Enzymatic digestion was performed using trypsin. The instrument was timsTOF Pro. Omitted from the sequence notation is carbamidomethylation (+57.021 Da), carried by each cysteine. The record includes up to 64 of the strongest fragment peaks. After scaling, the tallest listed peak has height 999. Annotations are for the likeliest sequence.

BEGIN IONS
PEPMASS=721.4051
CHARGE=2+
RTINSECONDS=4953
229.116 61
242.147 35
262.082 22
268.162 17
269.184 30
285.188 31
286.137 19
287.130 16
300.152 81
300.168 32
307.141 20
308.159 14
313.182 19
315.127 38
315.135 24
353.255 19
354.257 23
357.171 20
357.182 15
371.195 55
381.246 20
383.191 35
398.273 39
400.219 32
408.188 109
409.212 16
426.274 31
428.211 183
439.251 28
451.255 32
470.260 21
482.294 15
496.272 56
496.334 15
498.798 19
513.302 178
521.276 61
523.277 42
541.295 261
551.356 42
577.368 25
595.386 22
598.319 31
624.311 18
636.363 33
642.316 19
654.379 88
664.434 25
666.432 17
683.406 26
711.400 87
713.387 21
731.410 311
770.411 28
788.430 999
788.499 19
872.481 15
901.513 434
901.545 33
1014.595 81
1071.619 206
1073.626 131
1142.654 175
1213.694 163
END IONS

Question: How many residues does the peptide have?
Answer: The peptide has 14 residues.

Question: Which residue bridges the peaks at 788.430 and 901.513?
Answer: Gap of 113.083 observed, consistent with residue mass 113.084 for leucine or isoleucine (L/I).

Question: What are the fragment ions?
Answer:
y2 +CK 307.14
y3 +T 408.19
y4 +I 521.28
y6 +PL 731.41
y7 +G 788.43
y8 +I 901.51
y8^2 451.26
y9 +L 1014.60
y10 +G 1071.62
y11 +A 1142.65
y12 +A 1213.69
b2 +DI 229.12
b3 +A 300.15
b4 +A 371.20
b5 +G 428.21
b6 +L 541.30
b7 +I 654.38
b8 +G 711.40
y7-H2O 770.41
y9-H2O^2 498.80
b7-H2O 636.36
a5 400.22
a6 513.30
a8 683.41
int. AGL 242.15
int. TC 262.08
int. IGP 268.16
int. LIGP 381.25

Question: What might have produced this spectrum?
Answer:
1. DIAAGLIGPLITCK | 99%